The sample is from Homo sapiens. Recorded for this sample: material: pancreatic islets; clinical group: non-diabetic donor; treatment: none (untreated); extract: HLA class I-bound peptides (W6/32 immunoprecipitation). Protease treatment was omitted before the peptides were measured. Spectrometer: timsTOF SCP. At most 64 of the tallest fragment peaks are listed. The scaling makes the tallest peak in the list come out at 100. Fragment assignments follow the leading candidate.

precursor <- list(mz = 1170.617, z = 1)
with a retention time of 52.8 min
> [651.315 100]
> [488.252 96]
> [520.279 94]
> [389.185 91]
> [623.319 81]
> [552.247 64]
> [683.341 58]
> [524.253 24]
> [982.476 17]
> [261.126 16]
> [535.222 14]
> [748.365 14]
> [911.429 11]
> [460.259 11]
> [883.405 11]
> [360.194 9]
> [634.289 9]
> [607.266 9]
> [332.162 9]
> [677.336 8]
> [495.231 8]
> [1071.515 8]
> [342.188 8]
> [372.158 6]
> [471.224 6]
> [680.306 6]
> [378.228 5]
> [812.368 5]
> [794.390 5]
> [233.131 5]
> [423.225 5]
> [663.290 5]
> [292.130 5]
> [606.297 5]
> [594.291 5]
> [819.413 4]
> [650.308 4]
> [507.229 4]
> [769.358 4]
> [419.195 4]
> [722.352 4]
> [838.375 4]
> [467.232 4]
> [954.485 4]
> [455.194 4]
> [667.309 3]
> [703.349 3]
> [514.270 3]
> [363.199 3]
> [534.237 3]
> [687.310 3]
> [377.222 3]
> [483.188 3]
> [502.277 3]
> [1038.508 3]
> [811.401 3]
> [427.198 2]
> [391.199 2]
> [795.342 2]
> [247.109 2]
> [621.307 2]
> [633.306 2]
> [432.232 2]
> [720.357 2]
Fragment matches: b5 (651.315); b4 (488.252); y5 (520.279); PYQ internal (389.185); a5 (623.319); PYQY internal (552.247); y6 (683.341); b8 (982.476); PY internal (261.126); b6 (748.365); b7 (911.429); a4 (460.259); b3 (360.194); b5-NH3 (634.289); PYA internal (332.162); YPYA internal (495.231); y9 (1071.515); PYQYPY internal (812.368); PY-CO internal (233.131); y4 (423.225); YQ internal (292.130); a8 (954.485); YQY internal (455.194); y7 (811.401); b5-H2O (633.306)
Top candidate: VPYQYPYAGL
Probability correct: 0.90
PTMs: none | Chemical formula: C58H79N11O15 | Calculated monoisotopic mass: 1169.5757 Da | Matched intensity: 79% | Cleavages seen: 7 of 9 | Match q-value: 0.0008 | Organism: Homo sapiens